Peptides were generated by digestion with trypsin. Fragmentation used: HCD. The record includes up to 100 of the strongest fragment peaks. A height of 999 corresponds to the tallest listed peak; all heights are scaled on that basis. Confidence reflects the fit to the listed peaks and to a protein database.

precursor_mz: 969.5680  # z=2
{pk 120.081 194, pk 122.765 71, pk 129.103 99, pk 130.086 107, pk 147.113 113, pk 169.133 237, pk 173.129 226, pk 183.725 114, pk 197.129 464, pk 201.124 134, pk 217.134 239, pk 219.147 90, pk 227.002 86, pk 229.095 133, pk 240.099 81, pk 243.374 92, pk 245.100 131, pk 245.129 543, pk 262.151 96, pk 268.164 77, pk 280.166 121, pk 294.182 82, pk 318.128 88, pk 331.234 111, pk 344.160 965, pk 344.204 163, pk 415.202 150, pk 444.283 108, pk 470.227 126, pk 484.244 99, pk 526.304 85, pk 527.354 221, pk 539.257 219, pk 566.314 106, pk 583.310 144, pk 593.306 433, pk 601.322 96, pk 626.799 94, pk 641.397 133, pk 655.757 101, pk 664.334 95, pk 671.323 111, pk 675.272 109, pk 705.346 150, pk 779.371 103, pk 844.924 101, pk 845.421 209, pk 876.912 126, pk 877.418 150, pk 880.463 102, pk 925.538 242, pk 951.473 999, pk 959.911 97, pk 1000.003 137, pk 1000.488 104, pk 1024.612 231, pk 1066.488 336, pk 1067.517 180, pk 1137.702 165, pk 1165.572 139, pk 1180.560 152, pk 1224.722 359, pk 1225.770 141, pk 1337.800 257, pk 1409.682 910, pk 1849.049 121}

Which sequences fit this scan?
VASETLISIVNAVNPVAIK
Assignment confidence: 99%
Could also be: none in contention

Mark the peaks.
1224.722 = y12; 1337.800 = y13; 925.538 = y9; 1024.612 = y10; 527.354 = y5; 1137.702 = y11; 583.310 = b6-H2O; 641.397 = y6; 470.227 = b5-H2O; 147.113 = y1; 331.234 = y3; 130.086 = y1-NH3; 129.103 = y1-H2O; 601.322 = b6

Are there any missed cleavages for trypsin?
No.

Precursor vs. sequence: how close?
The mass error is +0.9 ppm, as the calculated m/z is 969.5671.

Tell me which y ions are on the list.
y1, y3, y5, y6, y9, y10, y11, y12 and y13.